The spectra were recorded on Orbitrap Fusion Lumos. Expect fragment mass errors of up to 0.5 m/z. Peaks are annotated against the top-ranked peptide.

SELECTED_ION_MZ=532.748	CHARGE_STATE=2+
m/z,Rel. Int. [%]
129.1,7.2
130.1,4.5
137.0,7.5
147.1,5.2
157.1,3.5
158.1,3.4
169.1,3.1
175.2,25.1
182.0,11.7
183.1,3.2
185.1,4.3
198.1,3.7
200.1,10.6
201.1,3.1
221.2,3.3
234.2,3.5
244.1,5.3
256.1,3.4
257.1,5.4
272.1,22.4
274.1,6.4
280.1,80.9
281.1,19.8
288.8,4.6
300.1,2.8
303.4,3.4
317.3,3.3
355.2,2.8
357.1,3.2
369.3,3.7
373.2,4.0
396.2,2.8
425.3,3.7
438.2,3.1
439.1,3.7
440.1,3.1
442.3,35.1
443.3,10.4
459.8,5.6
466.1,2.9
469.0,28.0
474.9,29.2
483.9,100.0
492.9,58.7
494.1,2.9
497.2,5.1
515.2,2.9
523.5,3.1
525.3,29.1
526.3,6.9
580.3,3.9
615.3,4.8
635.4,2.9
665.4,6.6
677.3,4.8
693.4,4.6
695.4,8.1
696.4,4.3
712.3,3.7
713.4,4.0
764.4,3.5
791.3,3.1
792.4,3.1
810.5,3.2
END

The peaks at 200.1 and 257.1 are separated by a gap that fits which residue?
gap=57.0; residue=glycine (G); residue mass=57.0

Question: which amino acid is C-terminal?
R (arginine).

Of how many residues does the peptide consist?
10 residues in total.

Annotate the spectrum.
- y1, 175.2
- y2, 272.1
- y3, 439.1
- y9^2+, 469.0
- b2, 200.1
- b3, 257.1
- b5, 442.3
- y1-18, 157.1
- y5-98, 525.3
- y7-17, 791.3
- b2-18, 182.0
- b8-98, 695.4
- b9-98, 792.4
- p-98^2+, 483.9
- b5 isotope, 443.3
- y5-98 isotope, 526.3
- b8-98 isotope, 696.4

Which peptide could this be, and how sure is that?
- QAGGQLAS(+79.97)PR, almost certain